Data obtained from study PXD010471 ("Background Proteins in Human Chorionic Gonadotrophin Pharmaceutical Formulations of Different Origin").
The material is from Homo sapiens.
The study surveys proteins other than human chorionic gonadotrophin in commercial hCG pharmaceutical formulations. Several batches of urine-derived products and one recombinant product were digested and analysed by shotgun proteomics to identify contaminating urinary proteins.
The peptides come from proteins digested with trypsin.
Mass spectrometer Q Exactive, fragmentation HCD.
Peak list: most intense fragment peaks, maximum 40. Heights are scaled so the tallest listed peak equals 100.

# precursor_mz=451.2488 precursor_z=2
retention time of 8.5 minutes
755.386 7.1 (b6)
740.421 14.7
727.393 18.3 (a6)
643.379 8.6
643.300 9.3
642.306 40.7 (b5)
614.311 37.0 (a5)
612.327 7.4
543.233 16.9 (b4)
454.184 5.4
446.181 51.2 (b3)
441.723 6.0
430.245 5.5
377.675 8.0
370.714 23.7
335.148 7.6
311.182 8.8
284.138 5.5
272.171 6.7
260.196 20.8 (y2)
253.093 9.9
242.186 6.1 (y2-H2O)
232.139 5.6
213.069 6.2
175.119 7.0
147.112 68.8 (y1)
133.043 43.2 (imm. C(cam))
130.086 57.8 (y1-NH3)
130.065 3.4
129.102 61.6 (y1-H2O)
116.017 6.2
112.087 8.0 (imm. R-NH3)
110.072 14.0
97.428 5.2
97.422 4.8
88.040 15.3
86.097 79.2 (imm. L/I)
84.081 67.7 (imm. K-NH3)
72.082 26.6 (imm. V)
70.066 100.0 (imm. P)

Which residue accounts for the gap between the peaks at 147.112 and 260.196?
A gap of 113.084 fits leucine or isoleucine (L/I), residue mass 113.084.

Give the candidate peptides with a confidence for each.
1) RC[Carbamidomethyl]EPVLK (good)

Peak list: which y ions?
y1 and y2.

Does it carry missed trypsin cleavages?
After R1; 1 in total.

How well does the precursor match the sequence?
Theoretical m/z 451.2498; mass error -2.3 ppm.

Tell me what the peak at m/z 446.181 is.
The peak at m/z 446.181 belongs to b3, i.e. the first 3 residues (RCE), charge 1+.